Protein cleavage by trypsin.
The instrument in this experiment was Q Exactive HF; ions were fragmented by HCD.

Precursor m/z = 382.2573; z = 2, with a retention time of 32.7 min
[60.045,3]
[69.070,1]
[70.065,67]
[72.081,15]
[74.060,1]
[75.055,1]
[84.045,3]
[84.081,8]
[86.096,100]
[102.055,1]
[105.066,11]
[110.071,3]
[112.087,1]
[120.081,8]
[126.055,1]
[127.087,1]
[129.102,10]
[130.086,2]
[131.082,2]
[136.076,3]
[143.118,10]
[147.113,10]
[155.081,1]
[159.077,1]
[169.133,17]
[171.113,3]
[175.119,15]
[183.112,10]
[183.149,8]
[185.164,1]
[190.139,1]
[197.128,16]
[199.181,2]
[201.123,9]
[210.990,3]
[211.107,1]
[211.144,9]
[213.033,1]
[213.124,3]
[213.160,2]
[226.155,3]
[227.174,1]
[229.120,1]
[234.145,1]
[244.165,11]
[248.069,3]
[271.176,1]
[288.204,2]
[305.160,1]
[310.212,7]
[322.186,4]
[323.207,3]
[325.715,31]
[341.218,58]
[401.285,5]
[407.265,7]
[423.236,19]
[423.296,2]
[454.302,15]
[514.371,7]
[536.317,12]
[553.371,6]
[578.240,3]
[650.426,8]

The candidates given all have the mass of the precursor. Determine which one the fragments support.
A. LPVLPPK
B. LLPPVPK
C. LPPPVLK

A, sequence LPVLPPK.

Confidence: 99%
Peaks accounted for:
70.065  imm. P
72.081  imm. V
84.081  imm. K-17
86.096  imm. L/I
129.102  y1-18
130.086  y1-17
147.113  y1
169.133  int(PV-28)
183.149  a2
185.164  int(VL-28)
197.128  int(PV)
211.144  b2
213.160  int(VL)
226.155  y2-18
244.165  y2
310.212  b3
323.207  y3-18
325.715  y6^2+
341.218  y3
407.265  int(PVLP)
423.296  b4
454.302  y4
553.371  y5
650.426  y6